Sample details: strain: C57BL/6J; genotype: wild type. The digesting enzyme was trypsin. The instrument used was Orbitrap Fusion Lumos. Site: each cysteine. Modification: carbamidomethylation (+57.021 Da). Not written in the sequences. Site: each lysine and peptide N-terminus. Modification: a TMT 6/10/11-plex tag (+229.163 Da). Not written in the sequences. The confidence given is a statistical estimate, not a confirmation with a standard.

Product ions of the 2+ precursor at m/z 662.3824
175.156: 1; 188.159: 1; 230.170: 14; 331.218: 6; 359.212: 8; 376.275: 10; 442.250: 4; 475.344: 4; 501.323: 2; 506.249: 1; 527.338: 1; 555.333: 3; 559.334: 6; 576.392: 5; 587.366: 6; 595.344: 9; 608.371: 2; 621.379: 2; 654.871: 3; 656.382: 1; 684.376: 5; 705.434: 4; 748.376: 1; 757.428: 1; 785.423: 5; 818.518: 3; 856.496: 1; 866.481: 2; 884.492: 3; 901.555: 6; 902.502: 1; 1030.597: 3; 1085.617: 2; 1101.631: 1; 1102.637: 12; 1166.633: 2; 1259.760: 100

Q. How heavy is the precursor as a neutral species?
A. Computed: 1322.750 Da. Method: (m/z − 1.00728) × 2.

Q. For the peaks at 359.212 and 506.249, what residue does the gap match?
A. The observed gap, 147.037, agrees with the residue mass of methionine (M) with oxidation, 147.035.

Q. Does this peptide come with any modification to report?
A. Yes: oxidation on M2.

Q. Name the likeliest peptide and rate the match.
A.
- EM[Oxidation]LETVK (99%)

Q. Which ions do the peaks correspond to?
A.
* 230.170 = tag ion
* 331.218 = a1
* 359.212 = b1
* 376.275 = y1
* 442.250 = b2-CH4SO
* 475.344 = y2
* 506.249 = b2
* 555.333 = b3-CH4SO
* 576.392 = y3
* 684.376 = b4-CH4SO
* 705.434 = y4
* 748.376 = b4
* 785.423 = b5-CH4SO
* 818.518 = y5
* 884.492 = b6-CH4SO
* 901.555 = y6-CH4SO